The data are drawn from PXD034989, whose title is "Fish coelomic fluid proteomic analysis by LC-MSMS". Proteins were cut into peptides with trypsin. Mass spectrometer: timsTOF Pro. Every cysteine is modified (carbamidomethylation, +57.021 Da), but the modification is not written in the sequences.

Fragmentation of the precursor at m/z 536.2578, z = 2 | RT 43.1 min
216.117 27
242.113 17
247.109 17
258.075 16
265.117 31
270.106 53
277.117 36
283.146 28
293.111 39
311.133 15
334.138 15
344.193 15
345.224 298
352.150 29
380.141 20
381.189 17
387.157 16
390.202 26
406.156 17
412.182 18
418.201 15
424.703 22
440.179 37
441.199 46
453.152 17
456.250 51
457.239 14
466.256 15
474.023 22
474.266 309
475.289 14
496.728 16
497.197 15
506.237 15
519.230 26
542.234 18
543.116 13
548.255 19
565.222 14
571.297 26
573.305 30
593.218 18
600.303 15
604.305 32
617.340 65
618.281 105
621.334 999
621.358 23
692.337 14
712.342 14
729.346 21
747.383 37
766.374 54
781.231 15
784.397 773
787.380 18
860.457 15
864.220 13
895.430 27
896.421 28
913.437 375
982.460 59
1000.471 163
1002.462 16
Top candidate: ASEYFELGR (prob. 0.99)
PTMs: none
Chemical formula: C48H70N12O16
Precursor error: -2.1 ppm
Share of listed intensity explained: 75%
Backbone bonds with an ion: 6 of 8
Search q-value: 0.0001
Precursor neutral mass: 1070.501 Da
Peak annotations:
y3 345.224
y4 474.266
y5 621.334
y6 784.397
y7 913.437
y8 1000.471
y4-NH3 457.239
y5-NH3 604.305
y7-H2O 895.430
y7-NH3 896.421
y8-H2O 982.460
b3-H2O 270.106
internal EY-CO 265.117
internal FE 277.117
internal EY 293.111
internal FEL 390.202
internal EYF 440.179